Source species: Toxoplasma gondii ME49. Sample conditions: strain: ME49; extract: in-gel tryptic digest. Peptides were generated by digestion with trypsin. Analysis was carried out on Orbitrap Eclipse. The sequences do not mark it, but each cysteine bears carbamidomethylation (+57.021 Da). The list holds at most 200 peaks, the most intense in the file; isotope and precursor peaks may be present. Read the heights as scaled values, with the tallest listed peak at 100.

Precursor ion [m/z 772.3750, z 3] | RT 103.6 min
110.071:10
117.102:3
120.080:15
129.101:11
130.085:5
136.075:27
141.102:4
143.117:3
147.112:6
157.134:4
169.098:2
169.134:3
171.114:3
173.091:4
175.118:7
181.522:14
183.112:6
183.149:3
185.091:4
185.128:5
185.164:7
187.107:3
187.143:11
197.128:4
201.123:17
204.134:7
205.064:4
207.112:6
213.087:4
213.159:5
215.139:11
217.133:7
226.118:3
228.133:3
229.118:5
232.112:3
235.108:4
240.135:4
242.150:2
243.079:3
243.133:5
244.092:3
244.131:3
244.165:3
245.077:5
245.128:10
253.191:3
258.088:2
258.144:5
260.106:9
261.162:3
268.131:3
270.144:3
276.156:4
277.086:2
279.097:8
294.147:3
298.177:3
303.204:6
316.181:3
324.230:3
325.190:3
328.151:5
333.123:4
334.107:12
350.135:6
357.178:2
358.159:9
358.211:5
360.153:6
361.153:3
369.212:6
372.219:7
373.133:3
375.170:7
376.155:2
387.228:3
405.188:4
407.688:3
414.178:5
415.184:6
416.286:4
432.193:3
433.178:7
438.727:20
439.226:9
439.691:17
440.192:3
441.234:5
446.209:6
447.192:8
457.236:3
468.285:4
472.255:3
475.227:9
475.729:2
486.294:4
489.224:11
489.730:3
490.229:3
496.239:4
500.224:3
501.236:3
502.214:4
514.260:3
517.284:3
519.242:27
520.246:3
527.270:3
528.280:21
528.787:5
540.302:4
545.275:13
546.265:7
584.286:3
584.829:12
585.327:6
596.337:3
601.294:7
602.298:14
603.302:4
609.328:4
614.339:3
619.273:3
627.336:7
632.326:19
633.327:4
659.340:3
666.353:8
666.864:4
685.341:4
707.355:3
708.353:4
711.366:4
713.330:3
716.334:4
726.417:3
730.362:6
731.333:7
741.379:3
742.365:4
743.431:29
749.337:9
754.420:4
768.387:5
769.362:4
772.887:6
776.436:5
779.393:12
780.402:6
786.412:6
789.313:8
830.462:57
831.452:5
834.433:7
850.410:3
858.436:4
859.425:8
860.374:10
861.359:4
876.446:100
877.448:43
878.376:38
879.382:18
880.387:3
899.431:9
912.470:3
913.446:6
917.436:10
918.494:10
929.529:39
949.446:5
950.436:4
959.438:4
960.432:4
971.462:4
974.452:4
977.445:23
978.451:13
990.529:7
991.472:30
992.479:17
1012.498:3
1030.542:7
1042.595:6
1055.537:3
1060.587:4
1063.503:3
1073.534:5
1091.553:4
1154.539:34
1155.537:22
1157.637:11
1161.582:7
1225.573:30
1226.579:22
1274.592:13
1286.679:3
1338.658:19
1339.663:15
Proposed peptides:
1. VCTALGM(ox)EVLAYDPFINEEK (fairly high)
Elemental formula: C102H159N23O34S2 | Calculated mass: 2314.0861 Da | Explained intensity: 55% | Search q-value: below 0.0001 | Taxon: Toxoplasma gondii | Order taken from the database: V1-C2, T3-A4, N17-E18
Marked peaks: 147.11 [y1], 276.16 [y2], 519.24 [y4], 632.33 [y5], 779.39 [y6], 876.45 [y7], 438.73 [y7^2+], 991.47 [y8], 496.24 [y8^2+], 1154.54 [y9], 1225.57 [y10], 1338.66 [y11], 260.11 [b2], 432.19 [b4], 545.28 [b5], 602.30 [b6], 749.34 [b7], 878.38 [b8], 977.45 [b9], 129.10 [y1-H2O], 130.09 [y1-NH3], 258.14 [y2-H2O], 501.24 [y4-H2O], 502.21 [y4-NH3], 858.44 [y7-H2O], 859.43 [y7-NH3], 974.45 [y8-NH3], 414.18 [b4-H2O], 527.27 [b5-H2O], 584.29 [b6-H2O], 913.45 [b9-CH4SO], 959.44 [b9-H2O], 232.11 [a2], 517.28 [a5], 949.45 [a9], 143.12 [internal LG-CO], 157.13 [internal AL-CO], 171.11 [internal LG], 173.09 [internal TA], 185.09 [internal DP-CO], 185.13 [internal AL], 185.16 [internal VL-CO], 201.12 [internal EV-CO], 205.06 [internal GM(ox)], 207.11 [internal AY-CO], 213.09 [internal DP], 213.16 [internal VL], 217.13 [internal PF-CO], 228.13 [internal IN], 229.12 [internal EV], 235.11 [internal AY], 242.15 [internal ALG], 244.09 [internal NE], 245.13 [internal PF], 261.16 [internal FI], 277.09 [internal M(ox)E], 279.10 [internal YD], 333.12 [internal CTA], 334.11 [internal GM(ox)E], 350.14 [internal AYD], 357.18 [internal INE], 358.21 [internal PFI], 360.15 [internal DPF], 373.13 [internal NEE], 376.16 [internal M(ox)EV], 433.18 [internal GM(ox)EV], 446.21 [internal CTAL], 447.19 [internal LGM(ox)E], 472.26 [internal PFIN], 120.08 [imm F], 136.08 [imm Y], 361.15 [internal DPF isotope], 439.23 [y7^2+ isotope], 520.25 [y4 isotope], 603.30 [b6 isotope], 633.33 [y5 isotope], 780.40 [y6 isotope], 877.45 [y7 isotope], 879.38 [b8 isotope], 880.39 [b8 2nd isotope], 978.45 [b9 isotope], 992.48 [y8 isotope], 1155.54 [y9 isotope], 1226.58 [y10 isotope], 1339.66 [y11 isotope]
Likely interfering peptide: TLTAVQDGMLEDIVSPTEIVGK, charge 3, m/z 772.74; its peaks: 204.13 [y2], 215.14 [b2], 303.20 [y3], 416.29 [y4], 486.29 [b5], 743.43 [y7], 830.46 [y8], 917.44 [b9], 929.53 [y9], 1157.64 [y11], 1274.59 [b12], 1286.68 [y12]